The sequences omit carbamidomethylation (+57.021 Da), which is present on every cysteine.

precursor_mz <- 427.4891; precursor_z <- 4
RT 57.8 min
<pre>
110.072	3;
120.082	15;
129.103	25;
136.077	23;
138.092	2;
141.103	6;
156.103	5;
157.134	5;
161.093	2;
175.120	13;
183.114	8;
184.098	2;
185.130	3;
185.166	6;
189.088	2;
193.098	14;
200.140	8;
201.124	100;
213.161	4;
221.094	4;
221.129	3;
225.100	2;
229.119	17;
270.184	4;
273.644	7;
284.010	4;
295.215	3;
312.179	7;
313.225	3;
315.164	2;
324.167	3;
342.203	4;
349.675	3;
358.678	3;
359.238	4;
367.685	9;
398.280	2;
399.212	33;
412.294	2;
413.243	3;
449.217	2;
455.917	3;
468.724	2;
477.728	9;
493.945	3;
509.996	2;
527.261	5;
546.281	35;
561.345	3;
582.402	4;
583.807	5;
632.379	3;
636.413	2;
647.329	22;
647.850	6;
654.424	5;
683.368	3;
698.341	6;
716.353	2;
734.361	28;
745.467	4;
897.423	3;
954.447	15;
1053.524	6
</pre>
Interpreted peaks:
175.120: y1+ +R
312.179: y2+ +H
399.212: y3+ +S
546.281: y4+ +F
273.644: y4++
647.329: y5+ +T
324.167: y5++
734.361: y6+ +S
367.685: y6++
897.423: y7+ +Y
449.217: y7++
954.447: y8+ +G
477.728: y8++
1053.524: y9+ +V
527.261: y9++
583.807: y10++ +L
647.850: y11++ +K
683.368: y12++ +A
455.917: y12+++
229.119: b2+ +DL
342.203: b3+ +L
413.243: b4+ +A
654.424: b6+ +KL
315.164: y5-H2O++
716.353: y6-H2O+
358.678: y6-H2O++
468.724: y8-H2O++
636.413: b6-H2O+
201.124: a2+
157.134: int(LA-CO)
161.093: int(ST-CO)
185.130: int(LA)
185.166: int(LV-CO)
189.088: int(ST)
193.098: int(GY-CO)
200.140: int(AK)
213.161: int(LV)
221.094: int(GY)
225.100: int(SH)
270.184: int(LVG)
313.225: int(LAK)
398.280: int(KLVG)
412.294: int(AKLV)
110.072: imm(H)
120.082: imm(F)
136.077: imm(Y)
Candidates:
1) DLLAKLVGYSTFSHR (99%)
Mods: none; Monoisotopic mass: 1705.9152 Da; Mass error: +7.1 ppm; Intensity explained: 84%; Bond coverage: 13 of 14; Order not fixed by the main ion series: D1-L2

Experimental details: Source species: Homo sapiens. Proteolysis: trypsin. Fragmentation by HCD.